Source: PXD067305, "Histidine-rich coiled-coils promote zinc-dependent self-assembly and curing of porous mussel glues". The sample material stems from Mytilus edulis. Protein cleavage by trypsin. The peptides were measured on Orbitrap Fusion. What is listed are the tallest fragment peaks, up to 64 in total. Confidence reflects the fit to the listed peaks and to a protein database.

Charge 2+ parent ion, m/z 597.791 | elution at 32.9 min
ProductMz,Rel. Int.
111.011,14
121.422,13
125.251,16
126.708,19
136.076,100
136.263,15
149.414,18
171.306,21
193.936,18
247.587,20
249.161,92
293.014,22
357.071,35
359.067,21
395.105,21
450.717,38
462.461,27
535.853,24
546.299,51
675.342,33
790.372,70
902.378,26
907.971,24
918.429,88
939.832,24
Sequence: YLQDESGLNR, probability 90%
Chemical formula: C50H79N15O19
Calculated mass: 1193.5677 Da
Intensity explained: 55%
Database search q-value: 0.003
Species: Mytilus edulis
Residues the ladder does not order: Y1-L2, S6-R10
Fragment annotation: 136.076 = imm(Y), 249.161 = a2, 918.429 = y8, 790.372 = y7, 546.299 = y5, 450.717 = y8-H2O(2+), 675.342 = y6